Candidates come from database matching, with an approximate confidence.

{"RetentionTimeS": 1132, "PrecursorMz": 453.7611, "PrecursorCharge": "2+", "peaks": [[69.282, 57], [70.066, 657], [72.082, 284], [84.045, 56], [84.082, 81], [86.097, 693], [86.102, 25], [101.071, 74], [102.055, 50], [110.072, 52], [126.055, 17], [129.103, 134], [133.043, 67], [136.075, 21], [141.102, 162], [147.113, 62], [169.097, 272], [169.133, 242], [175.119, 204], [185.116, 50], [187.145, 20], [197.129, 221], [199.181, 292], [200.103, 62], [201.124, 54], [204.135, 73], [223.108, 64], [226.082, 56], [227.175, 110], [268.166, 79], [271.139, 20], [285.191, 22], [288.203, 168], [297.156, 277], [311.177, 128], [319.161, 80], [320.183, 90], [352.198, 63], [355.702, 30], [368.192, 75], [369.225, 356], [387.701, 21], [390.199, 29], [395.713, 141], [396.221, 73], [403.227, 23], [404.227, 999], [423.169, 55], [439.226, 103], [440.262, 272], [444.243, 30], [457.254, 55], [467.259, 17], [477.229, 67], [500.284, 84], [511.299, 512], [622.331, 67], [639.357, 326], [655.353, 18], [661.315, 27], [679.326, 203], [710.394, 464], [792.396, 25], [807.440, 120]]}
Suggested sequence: VPAQAAPPR
Probability: 0.99
Close rivals: n/a
Modifications: none
Precursor mass error: -0.7 ppm
Cleavages seen: 7 of 8
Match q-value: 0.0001
Precursor neutral mass: 905.508 Da
Order not fixed by the main ion series: none
Labelled peaks: 175.119 y1 | 369.225 y3 | 440.262 y4 | 511.299 y5 | 639.357 y6 | 320.183 y6²⁺ | 710.394 y7 | 355.702 y7²⁺ | 807.440 y8 | 404.227 y8²⁺ | 197.129 b2 | 268.166 b3 | 396.221 b4 | 467.259 b5 | 352.198 y3-NH3 | 622.331 y6-NH3 | 395.713 y8-NH3²⁺ | 169.133 a2 | 141.102 int(PA-CO) | 169.097 int(PA) | 200.103 int(AQ) | 271.139 int(AQA) | 297.156 int(PAQ) | 368.192 int(PAQA) | 70.066 P immonium | 72.082 V immonium | 84.045 Q-NH3 immonium | 101.071 Q immonium
Probable co-eluting peptide: ILTTSADGK, 2+, precursor 453.25. Ions: 147.113 y1 | 204.135 y2 | 227.175 b2 | 319.161 y3 | 390.199 y4 | 477.229 y5 | 679.326 y7

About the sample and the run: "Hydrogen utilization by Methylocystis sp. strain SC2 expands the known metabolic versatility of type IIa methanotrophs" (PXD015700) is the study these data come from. Organism(s): Methylocystis hydrogenophila. Sample details: strain: SC2; material: cells. The protease here was trypsin. MS instrument: Q Exactive.